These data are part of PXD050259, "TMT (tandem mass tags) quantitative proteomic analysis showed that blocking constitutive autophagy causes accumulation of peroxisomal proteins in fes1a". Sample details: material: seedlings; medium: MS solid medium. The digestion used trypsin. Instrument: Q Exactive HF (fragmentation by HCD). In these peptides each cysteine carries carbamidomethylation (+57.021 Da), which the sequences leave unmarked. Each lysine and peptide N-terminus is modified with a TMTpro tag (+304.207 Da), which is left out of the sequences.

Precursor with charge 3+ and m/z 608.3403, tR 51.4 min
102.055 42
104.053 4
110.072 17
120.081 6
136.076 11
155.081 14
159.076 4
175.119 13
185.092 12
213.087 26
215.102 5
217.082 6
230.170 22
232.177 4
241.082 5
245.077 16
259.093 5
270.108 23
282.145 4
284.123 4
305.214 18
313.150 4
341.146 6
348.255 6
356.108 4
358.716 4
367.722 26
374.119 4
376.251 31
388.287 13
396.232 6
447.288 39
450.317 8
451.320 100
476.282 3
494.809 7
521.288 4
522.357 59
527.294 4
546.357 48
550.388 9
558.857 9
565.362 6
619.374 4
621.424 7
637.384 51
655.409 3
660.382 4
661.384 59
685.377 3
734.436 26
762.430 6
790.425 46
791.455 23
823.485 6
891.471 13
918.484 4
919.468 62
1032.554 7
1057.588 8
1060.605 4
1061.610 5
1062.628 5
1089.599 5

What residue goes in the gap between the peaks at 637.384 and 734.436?
Difference 97.052, in line with proline (P) (residue mass 97.053).

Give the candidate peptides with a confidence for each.
AAVDEELGPDAK [0.99]

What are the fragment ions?
y_1 (451.320), b_6 (919.468), b_4 (661.384), y_2 (522.357), y_3 (637.384), b_3 (546.357), b_5 (790.425), imm E (102.055), b_2 (447.288), b_1 (376.251), int. PD (213.087), y_4++ (367.722), y_4 (734.436), int. GPD (270.108), y_5 (791.455), tag ion (305.214), int. DE (245.077), int. GP (155.081), a_6 (891.471), int. PD-CO (185.092), b_7 (1032.554), y_5++ (396.232), a_5 (762.430), int. GPDA (341.146), a_1 (348.255), int. DE-CO (217.082), int. EE (259.093), int. VD (215.102), int. EE-H2O (241.082), int. DEE (374.119), y_3-H2O (619.374), int. PDA (284.123), y_4-H2O++ (358.716), int. DEE-H2O (356.108)

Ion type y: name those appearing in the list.
y1, y2, y3, y4 and y5.

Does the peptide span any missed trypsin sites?
Zero missed sites.